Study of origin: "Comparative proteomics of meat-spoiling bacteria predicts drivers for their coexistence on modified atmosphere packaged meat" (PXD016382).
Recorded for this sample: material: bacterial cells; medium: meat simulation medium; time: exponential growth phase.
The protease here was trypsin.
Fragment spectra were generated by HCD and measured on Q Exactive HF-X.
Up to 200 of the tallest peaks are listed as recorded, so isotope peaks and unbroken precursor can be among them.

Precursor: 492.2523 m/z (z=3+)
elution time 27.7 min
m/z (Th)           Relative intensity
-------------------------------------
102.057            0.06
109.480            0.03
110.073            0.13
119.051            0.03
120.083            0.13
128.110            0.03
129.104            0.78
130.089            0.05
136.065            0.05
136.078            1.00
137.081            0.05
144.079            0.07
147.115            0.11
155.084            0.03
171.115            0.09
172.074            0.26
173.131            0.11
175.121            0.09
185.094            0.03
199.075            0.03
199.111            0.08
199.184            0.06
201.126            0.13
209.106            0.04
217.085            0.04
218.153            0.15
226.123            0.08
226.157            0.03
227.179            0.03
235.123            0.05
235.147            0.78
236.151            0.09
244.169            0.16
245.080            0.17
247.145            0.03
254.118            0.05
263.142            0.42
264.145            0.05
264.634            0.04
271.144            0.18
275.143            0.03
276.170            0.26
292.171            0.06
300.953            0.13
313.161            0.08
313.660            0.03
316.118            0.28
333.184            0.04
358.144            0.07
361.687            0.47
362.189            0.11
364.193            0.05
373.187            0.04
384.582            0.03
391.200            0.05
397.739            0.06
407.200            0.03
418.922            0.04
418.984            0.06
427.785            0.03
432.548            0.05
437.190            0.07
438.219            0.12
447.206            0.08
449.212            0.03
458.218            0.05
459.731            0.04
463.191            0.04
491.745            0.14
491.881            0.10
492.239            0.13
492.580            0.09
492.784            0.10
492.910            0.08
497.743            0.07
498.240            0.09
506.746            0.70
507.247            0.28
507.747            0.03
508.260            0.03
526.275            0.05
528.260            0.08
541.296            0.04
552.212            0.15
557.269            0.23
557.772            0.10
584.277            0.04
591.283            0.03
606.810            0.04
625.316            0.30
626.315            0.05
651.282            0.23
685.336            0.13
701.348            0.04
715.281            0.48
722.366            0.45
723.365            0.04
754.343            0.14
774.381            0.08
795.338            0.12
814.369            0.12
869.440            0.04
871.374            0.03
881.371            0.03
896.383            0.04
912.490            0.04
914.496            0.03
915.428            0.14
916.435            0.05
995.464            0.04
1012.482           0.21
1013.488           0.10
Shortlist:
1. VYVTPTETNHDAK: 99%
Mods: none; Elemental formula: C64H99N17O23; Error: +17.0 ppm; Intensity explained: 44%; Order not fixed by the main ion series: V1-Y2, T6-E7, T8-H10
Identified fragments: 136.078 (imm Y) | 235.147 (a2) | 129.104 (y1-H2O) | 506.746 (y9 2+) | 263.142 (b2) | 507.247 (y9 2+ isotope) | 557.269 (y10 2+) | 1012.482 (y9) | 218.153 (y2) | 915.428 (y8) | 201.126 (y2-NH3) | 110.073 (imm H) | 685.336 (y6) | 147.115 (y1) | 1013.488 (y9 isotope) | 557.772 (y10 2+ isotope) | 236.151 (a2 isotope) | 497.743 (y9-H2O 2+) | 102.057 (imm E) | 137.081 (imm Y isotope) | 916.435 (y8 isotope) | 458.218 (y8 2+) | 264.145 (b2 isotope) | 364.193 (int. YVT) | 130.089 (y1-NH3) | 333.184 (y3) | 606.810 (y11 2+) | 995.464 (y9-NH3) | 507.747 (y9 2+ 2nd isotope) | 449.212 (y8-H2O 2+)
Probably co-isolated: YKDEAFPPHDTR/3 at m/z 492.57, with 175.121 (y1) | 276.170 (y2) | 292.171 (b2) | 391.200 (y3) | 407.200 (b3) | 528.260 (y4) | 625.316 (y5) | 722.366 (y6) | 869.440 (y7)